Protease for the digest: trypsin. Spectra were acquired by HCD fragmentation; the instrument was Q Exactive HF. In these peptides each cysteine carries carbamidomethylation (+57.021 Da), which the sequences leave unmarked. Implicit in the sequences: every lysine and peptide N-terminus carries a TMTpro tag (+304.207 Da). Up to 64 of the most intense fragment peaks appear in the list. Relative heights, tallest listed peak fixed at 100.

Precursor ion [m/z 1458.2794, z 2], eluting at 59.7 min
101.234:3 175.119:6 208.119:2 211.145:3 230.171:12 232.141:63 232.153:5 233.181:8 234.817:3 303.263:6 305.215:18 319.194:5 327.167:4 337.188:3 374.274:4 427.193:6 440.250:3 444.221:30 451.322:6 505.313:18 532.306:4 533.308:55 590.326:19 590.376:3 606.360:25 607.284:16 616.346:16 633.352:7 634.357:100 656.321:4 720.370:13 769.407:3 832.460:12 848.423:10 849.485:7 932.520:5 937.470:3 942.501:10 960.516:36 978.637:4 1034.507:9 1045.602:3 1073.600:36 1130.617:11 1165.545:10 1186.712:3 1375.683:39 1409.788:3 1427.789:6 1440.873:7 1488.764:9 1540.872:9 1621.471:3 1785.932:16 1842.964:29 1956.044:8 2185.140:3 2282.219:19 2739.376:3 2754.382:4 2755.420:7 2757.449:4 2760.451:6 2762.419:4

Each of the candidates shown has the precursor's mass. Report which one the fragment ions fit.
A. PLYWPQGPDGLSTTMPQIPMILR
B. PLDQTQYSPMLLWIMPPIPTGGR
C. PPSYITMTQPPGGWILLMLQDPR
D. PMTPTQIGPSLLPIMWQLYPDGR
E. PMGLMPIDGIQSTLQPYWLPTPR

Result: D, PMTPTQIGPSLLPIMWQLYPDGR. Compare the matched b and y ions: 1 for A, 2 for B, 1 for C, 23 for D and 3 for E.

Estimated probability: 0.99
Peaks accounted for: 634.36 [b3]; 232.14 [y2]; 533.31 [b2]; 1375.68 [y11]; 960.52 [b6]; 1073.60 [b7]; 444.22 [y4]; 1842.96 [y16]; 606.36 [a3]; 2282.22 [y20]; 305.22 [cleaved tag]; 505.31 [a2]; 616.35 [b3-H2O]; 607.28 [y5]; 1785.93 [y15]; 720.37 [y6]; 832.46 [b5]; 1130.62 [b8]; 942.50 [b6-H2O]; 848.42 [y7]; 1165.55 [y9]; 1034.51 [y8]; 1540.87 [b12]; 1488.76 [y12]; 1956.04 [y17]; 1427.79 [b11]; 175.12 [y1]; 427.19 [y4-NH3]; 932.52 [a6]; 327.17 [int PTQ]; 656.32 [int PIMWQ]; 374.27 [a1]; 211.15 [int LP]; 1045.60 [a7]; 1409.79 [b11-H2O]; 440.25 [int PTQI]; 2185.14 [y19]; 769.41 [int PIMWQL]